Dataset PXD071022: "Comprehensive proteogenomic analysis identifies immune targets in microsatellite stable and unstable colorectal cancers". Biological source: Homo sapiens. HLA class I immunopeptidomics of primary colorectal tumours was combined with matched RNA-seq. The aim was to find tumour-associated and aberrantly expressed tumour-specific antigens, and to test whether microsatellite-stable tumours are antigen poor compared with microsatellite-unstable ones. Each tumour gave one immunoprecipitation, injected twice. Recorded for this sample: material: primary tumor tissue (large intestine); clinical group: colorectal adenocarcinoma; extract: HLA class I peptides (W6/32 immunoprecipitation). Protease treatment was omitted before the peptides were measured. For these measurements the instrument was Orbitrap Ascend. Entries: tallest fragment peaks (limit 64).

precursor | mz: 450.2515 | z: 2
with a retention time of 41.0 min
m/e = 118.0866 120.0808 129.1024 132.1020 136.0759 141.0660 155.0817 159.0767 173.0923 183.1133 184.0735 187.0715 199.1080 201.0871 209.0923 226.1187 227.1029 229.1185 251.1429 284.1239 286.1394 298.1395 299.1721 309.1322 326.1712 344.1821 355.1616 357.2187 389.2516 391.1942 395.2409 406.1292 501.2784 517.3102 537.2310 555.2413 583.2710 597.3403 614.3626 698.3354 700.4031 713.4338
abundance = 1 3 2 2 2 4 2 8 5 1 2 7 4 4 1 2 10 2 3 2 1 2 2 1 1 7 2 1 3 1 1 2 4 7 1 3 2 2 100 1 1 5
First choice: GEVPQTRL
How sure: 0.99
Molecular formula: C38H66N12O13
Share of listed intensity explained: 66%
Bond coverage: 5 of 7
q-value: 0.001
Source protein: Protein unc-13 homolog D (UNC13D, Q70J99)
Ions assigned:
  132.1020 y(1)
  159.0767 a(2)
  187.0715 b(2)
  226.1187 int(PQ)
  229.1185 int(EV)
  286.1394 b(3)
  299.1721 y(5)-NH3++
  326.1712 int(EVP)
  357.2187 y(6)++
  389.2516 y(3)
  517.3102 y(4)
  597.3403 y(5)-NH3
  614.3626 y(5)
  713.4338 y(6)